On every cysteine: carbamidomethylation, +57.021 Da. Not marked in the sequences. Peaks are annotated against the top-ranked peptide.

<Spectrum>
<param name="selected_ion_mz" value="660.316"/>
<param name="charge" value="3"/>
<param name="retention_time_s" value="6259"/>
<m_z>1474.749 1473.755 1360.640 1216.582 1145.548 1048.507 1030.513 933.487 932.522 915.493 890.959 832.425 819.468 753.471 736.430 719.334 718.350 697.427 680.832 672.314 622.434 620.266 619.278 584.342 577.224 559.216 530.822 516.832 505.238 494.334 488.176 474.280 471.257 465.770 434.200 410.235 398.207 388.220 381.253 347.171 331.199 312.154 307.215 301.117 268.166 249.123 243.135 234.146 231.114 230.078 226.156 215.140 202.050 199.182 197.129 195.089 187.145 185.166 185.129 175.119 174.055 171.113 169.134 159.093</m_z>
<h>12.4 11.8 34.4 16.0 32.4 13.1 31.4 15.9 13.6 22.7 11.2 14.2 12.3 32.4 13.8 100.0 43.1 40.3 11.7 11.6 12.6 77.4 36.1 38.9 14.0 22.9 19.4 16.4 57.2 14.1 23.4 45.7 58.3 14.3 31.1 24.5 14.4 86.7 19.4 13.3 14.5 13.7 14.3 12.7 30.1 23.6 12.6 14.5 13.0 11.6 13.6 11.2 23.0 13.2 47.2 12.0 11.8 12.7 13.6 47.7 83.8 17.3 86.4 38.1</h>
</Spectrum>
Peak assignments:
- y1 +R, 175.119
- y3 +GD, 347.171
- y4 +S, 434.200
- y5 +A, 505.238
- y6 +N, 619.278
- y7 +V, 718.350
- y14, 1473.755
- b5, 577.224
- b4-H2O, 488.176
- b5-H2O, 559.216
- a2, 249.123
- int(NDA), 301.117
- y14 13C, 1474.749
Candidates, best first:
  EFNDALELDTIVNASGDR (high)
Elemental formula: C83H131N23O33
Monoisotopic mass: 1977.9280 Da
Intensity explained: 20%
Backbone bonds with an ion: 8 of 17
Protein match: 30K protein 7 (693043, H9B440)
Position in protein: 224-241
Species: Bombyx mori
Residues whose order the peaks leave open: E1-D4, L6-I11, G16-D17

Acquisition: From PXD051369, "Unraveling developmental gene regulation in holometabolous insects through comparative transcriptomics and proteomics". The sample originates from Bombyx mori. The sample: material: whole animal; time: egg, freshly laid (white); stage: egg. The protein sample was treated with trypsin for digestion. Measured on Orbitrap Exploris 480 (HCD).